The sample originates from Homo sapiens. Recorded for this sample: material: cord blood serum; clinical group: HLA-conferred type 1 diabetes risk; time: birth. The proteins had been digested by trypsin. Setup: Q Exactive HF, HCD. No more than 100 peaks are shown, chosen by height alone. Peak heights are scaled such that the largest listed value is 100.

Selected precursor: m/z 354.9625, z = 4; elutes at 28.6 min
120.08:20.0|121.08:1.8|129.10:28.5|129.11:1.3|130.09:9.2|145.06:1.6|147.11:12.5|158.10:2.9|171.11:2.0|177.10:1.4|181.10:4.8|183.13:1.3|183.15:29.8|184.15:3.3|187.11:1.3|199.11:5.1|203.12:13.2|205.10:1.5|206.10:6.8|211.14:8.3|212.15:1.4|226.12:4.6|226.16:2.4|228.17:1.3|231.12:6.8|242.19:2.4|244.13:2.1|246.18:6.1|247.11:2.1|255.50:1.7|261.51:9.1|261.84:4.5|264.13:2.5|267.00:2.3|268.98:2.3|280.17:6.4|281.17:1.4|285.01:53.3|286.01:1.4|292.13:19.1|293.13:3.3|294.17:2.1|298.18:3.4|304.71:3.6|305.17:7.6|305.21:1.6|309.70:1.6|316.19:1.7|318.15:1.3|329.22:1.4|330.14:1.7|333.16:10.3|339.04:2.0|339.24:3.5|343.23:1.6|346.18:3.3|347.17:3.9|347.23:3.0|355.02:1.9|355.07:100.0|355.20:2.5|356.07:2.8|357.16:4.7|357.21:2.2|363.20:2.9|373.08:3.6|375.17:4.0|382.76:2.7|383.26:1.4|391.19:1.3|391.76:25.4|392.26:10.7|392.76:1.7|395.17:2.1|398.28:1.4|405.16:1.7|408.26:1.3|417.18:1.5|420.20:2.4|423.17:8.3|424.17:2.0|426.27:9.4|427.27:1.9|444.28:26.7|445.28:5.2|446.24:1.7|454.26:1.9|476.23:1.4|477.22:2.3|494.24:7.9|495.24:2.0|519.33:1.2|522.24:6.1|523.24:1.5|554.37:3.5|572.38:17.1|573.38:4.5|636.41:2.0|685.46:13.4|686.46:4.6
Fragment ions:
| m/z | ion |
|---|---|
| 120.08 | imm. F |
| 121.08 | imm. F isotope |
| 129.10 | y_1-H2O |
| 130.09 | y_1-NH3 |
| 147.11 | y_1 |
| 203.12 | a_2 |
| 226.12 | internal VSG-H2O |
| 228.17 | y_2-H2O |
| 231.12 | b_2 |
| 244.13 | internal VSG |
| 246.18 | y_2 |
| 261.51 | y_7+++ |
| 261.84 | y_7+++ isotope |
| 280.17 | internal PTV-H2O |
| 281.17 | internal PTV-H2O isotope |
| 292.13 | internal SGF |
| 293.13 | internal SGF isotope |
| 298.18 | internal PTV |
| 318.15 | b_3 |
| 329.22 | y_3-H2O |
| 339.24 | internal PLK |
| 343.23 | y_6++ |
| 347.17 | a_4 |
| 347.23 | y_3 |
| 357.16 | b_4-H2O |
| 375.17 | b_4 |
| 382.76 | y_7-H2O++ |
| 383.26 | y_7-H2O++ isotope |
| 391.76 | y_7++ |
| 392.26 | y_7++ isotope |
| 392.76 | y_7++ 2nd isotope |
| 426.27 | y_4-H2O |
| 427.27 | y_4-H2O isotope |
| 444.28 | y_4 |
| 445.28 | y_4 isotope |
| 494.24 | a_5 |
| 495.24 | a_5 isotope |
| 522.24 | b_5 |
| 523.24 | b_5 isotope |
| 554.37 | y_5-H2O |
| 572.38 | y_5 |
| 573.38 | y_5 isotope |
| 636.41 | internal PLKPTV |
| 685.46 | y_6 |
| 686.46 | y_6 isotope |
Ranking:
#1 MVSGFIPLKPTVK, 99%
Modifications: none | Formula: C67H113N15O16S | Calculated mass: 1415.8210 Da | Precursor error: -0.1 ppm | Backbone bonds with an ion: 11 of 12 | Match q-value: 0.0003